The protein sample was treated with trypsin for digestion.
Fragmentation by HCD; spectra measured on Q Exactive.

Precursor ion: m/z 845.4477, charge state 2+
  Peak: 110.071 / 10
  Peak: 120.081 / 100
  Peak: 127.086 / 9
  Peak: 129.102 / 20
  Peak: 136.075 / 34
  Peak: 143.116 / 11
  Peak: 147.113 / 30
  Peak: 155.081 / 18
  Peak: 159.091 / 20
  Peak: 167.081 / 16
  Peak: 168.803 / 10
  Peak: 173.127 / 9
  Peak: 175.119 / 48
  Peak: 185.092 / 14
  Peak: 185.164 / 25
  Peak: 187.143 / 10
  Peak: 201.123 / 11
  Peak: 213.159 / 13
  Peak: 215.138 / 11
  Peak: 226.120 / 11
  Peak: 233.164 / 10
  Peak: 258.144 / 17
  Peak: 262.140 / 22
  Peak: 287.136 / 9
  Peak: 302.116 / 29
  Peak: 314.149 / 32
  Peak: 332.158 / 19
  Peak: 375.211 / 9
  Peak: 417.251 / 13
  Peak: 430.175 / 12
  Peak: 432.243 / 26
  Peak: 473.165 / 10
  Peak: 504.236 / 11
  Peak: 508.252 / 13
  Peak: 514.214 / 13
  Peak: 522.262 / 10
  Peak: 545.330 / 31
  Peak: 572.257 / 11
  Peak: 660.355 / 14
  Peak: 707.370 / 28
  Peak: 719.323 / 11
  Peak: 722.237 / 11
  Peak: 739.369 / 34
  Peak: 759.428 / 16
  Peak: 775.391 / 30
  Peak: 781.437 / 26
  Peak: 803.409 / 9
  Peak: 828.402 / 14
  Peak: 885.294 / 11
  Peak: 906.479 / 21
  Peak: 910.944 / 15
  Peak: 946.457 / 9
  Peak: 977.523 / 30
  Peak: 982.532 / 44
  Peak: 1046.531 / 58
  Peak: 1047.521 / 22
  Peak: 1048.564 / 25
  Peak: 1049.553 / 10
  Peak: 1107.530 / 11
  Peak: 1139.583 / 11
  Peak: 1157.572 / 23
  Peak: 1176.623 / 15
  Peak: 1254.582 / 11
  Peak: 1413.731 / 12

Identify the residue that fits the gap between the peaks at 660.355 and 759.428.
It works out to 99.073, which fits valine (V) (residue mass 99.068).

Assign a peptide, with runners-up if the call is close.
VLPGM[+15.9949]QAAFVDIGLDK, 0.99

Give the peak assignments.
  120.081 imm F
  129.102 y1-H2O
  147.113 y1
  185.164 a2
  213.159 b2
  262.140 y2
  302.116 int. PGM[+15.9949]
  430.175 int. PGM[+15.9949]Q
  432.243 y4
  545.330 y5
  660.355 y6
  707.370 y14-CH4SO^2+
  739.369 y14^2+
  759.428 y7
  906.479 y8
  977.523 y9
  1048.564 y10
  1176.623 y11
  1413.731 y14-CH4SO

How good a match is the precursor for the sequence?
Theory gives m/z 845.4476; the error is then +0.1 ppm.

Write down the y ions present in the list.
y1, y2, y4, y5, y6, y7, y8, y9, y10, y11 and y14.

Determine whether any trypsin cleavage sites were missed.
Zero.